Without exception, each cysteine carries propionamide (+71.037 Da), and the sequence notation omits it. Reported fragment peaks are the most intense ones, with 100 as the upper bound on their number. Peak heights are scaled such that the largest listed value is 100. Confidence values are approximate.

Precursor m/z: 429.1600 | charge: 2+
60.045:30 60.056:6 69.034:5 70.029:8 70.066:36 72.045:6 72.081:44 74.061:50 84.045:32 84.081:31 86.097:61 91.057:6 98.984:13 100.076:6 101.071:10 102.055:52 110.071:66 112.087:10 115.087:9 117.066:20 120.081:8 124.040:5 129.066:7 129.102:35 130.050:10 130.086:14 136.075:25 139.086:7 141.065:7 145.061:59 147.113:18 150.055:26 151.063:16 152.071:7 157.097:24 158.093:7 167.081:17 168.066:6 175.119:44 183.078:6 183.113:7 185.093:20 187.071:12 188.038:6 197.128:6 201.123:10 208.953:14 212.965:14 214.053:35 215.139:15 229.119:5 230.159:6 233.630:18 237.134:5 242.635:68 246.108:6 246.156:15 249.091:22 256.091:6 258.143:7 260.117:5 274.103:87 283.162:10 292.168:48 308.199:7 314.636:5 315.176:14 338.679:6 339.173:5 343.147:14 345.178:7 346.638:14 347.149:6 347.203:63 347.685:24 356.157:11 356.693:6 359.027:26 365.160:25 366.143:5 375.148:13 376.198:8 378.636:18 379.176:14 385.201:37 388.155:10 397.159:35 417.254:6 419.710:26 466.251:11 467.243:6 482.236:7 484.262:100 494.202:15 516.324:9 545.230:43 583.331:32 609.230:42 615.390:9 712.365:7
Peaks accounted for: y1 +R 175.119 | y3 +M(ox)G 379.176 | y4 +D 494.202 | y5 +D 609.230 | y6++ +M(ox) 378.636 | b2 +TM(ox) 249.091 | y1-NH3 158.093 | y3-CH4SO 315.176 | y5-CH4SO 545.230 | y6-CH4SO++ 346.638 | b2-CH4SO 185.093 | a1 74.061 | parent-CH4SO++ 397.159 | Imm-R-NH3 112.087
ID: TM(ox)DDM(ox)GR, good, 90%
PTMs: oxidation on M2 and oxidation on M5 | Mass error: -0.1 ppm | Intensity explained: 18% | Bond coverage: 5 of 6 | Protein's organism: Bos taurus | Observed mass: 856.305 Da

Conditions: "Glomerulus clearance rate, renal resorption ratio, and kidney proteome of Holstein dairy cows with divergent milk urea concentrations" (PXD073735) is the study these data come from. The sample derives from Bos taurus. The sample: strain: German Holstein; material: kidney cortex and medulla; medium: total mixed ration, 15% crude protein. The sample was digested using trypsin. MS instrument: Q Exactive HF.